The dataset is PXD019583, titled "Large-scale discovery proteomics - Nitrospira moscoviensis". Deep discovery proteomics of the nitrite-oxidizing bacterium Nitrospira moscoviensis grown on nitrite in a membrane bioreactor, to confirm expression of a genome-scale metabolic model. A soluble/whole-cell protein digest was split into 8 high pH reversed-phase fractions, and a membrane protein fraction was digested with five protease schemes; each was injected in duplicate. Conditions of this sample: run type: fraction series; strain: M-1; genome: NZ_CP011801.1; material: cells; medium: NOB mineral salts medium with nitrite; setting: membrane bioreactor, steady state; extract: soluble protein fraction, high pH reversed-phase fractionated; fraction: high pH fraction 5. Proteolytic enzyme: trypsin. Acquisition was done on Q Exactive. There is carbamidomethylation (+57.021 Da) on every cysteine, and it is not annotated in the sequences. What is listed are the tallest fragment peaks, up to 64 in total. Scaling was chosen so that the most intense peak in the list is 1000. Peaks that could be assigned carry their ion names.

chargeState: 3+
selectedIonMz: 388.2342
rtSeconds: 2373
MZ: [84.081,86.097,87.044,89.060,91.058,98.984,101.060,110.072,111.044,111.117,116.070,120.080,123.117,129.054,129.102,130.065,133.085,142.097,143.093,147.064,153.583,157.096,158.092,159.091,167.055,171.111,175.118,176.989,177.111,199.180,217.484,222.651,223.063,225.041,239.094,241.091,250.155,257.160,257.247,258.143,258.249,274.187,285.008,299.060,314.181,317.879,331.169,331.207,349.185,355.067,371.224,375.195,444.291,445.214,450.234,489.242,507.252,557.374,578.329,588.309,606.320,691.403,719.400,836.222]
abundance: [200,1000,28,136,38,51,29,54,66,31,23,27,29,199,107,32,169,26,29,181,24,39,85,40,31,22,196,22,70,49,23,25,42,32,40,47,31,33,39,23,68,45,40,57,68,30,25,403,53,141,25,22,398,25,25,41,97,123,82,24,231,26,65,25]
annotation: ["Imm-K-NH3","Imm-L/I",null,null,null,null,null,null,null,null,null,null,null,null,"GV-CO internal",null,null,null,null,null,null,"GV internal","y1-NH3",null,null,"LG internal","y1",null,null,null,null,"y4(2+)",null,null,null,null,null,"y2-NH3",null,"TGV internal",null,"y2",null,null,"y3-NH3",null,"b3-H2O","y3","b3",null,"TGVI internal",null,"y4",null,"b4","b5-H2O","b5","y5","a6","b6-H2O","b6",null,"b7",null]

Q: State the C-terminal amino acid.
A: Arginine [R].

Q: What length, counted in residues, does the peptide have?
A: Peptide length = 11 residues.

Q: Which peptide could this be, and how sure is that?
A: KGYTGVILGVR
Confidence: 0.99

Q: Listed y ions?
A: y1, y2, y3, y4 and y5.

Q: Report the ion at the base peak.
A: The signal at m/z 86.097 is annotated Imm-L/I: the immonium ion of leucine or isoleucine.